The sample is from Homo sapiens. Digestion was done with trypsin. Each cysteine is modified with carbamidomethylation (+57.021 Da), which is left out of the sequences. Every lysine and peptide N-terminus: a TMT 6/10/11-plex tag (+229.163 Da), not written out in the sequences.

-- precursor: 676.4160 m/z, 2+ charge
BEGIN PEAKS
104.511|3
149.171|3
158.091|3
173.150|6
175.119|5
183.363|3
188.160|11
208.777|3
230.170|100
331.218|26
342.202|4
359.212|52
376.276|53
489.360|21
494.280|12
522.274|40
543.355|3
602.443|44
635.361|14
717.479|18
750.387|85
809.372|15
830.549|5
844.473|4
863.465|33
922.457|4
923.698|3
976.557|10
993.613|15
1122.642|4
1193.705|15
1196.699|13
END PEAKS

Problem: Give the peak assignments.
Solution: 230.170 (cleaved tag) | 331.218 (a1) | 342.202 (int(IDL)) | 359.212 (b1) | 376.276 (y1) | 489.360 (y2) | 494.280 (a2) | 522.274 (b2) | 602.443 (y3) | 635.361 (b3) | 717.479 (y4) | 750.387 (b4) | 830.549 (y5) | 863.465 (b5) | 976.557 (b6) | 993.613 (y6)

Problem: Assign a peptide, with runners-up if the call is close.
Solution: EYIDLLK (near certain)

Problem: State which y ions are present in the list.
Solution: y1, y2, y3, y4, y5 and y6.